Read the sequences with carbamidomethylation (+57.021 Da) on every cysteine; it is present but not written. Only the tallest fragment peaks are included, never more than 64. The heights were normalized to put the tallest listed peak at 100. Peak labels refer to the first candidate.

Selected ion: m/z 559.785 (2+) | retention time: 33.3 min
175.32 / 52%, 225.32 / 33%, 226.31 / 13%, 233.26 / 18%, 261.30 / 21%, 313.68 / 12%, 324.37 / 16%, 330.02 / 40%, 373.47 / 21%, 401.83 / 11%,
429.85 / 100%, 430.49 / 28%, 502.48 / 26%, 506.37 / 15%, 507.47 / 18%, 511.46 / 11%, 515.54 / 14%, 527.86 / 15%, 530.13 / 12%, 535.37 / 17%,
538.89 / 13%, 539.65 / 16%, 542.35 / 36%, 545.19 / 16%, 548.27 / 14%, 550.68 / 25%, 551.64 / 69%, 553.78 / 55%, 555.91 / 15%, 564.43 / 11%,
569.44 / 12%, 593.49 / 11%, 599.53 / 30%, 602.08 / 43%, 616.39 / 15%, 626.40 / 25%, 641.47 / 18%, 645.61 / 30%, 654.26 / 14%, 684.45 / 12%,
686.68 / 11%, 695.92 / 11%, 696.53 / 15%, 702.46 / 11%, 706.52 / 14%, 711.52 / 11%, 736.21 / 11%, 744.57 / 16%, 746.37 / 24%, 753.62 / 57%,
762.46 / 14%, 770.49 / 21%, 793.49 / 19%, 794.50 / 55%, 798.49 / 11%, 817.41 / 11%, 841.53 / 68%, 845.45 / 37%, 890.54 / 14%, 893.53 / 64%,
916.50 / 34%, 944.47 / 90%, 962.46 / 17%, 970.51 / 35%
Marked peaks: 175.32 -> y1; 233.26 -> a2; 261.30 -> b2; 330.02 -> y5²⁺; 373.47 -> y3; 429.85 -> y7²⁺; 502.48 -> y4; 746.37 -> b6; 845.45 -> b7; 944.47 -> b8
Top hit: MEAEREVVR
Confidence: 0.98
Also possible: none
PTMs: none | Elemental formula: C45H79N15O16S | Share of listed intensity explained: 26% | Bond coverage: 6 of 8 | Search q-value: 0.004 | From protein: Complexin-1 (CPLX1, A0A6J0UPU5) | Location: 55-63 | Protein's organism: Pogona vitticeps | Observed mass: 1117.555 Da | Order not shown by the fragments: M1-E2, A3-E4

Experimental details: The sample was obtained from Pogona vitticeps. Proteins were subjected to digestion with trypsin. Source instrument: Orbitrap Fusion Lumos. Fragment masses are of low resolution, good to about 0.5 m/z.